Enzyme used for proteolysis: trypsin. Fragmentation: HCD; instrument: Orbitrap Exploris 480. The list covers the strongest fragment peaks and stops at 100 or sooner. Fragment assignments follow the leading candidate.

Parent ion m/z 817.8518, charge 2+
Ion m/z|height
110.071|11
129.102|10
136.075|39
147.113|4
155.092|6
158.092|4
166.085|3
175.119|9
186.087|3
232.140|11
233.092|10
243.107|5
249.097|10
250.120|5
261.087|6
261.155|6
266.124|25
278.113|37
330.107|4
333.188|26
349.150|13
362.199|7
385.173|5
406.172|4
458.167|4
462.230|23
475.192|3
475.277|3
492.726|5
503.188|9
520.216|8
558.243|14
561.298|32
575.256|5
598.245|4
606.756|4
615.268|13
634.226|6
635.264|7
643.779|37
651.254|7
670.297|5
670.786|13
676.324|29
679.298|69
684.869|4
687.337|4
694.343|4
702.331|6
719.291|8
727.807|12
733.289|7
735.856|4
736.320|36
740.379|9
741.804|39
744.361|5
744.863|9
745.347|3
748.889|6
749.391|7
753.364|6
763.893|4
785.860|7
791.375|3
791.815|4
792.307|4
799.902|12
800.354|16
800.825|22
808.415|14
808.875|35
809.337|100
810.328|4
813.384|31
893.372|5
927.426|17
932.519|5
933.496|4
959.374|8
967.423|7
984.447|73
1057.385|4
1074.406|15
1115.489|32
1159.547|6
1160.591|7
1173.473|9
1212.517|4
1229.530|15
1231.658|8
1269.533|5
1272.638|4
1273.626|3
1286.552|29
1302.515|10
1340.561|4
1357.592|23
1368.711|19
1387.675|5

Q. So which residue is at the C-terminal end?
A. R, arginine.

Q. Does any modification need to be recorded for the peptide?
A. No.

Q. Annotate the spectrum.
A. 175.12 y_1 +R | 232.14 y_2 +G | 333.19 y_3 +T | 462.23 y_4 +E | 561.30 y_5 +V | 676.32 y_6 +D | 813.38 y_7 +H | 927.43 y_8 +N | 984.45 y_9 +G | 492.73 y_9^2+ | 1115.49 y_10 +M | 558.24 y_10^2+ | 1229.53 y_11 +N | 615.27 y_11^2+ | 1286.55 y_12 +G | 643.78 y_12^2+ | 1357.59 y_13 +A | 679.30 y_13^2+ | 736.32 y_14^2+ +N | 278.11 b_2 +YN | 349.15 b_3 +A | 406.17 b_4 +G | 520.22 b_5 +N | 651.25 b_6 +M | 959.37 b_9 +GNH | 1074.41 b_10 +D | 1173.47 b_11 +V | 1302.52 b_12 +E | 158.09 y_1-17 | 967.42 y_9-17 | 606.76 y_11-17^2+ | 1269.53 y_12-17 | 635.26 y_12-17^2+ | 1340.56 y_13-17 | 670.30 y_13-18^2+ | 670.79 y_13-17^2+ | 727.81 y_14-17^2+ | 261.09 b_2-17 | 503.19 b_5-17 | 634.23 b_6-17 | 1057.39 b_10-17 | 250.12 a_2 | 809.34 p-17^2+ | 186.09 internal NA | 243.11 internal NAG | 110.07 imm. H | 136.08 imm. Y

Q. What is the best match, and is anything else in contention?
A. {"YNAGNMGNHDVETGR": "99%"}
Apparently also in the isolation window: HQHALDKEAELTNK/2 at m/z 817.42, with 147.11 y_1 | 261.16 y_2 | 266.12 b_2 | 702.33 b_6 | 1159.55 b_10 | 1231.66 y_11 | 1272.64 b_11 | 1368.71 y_12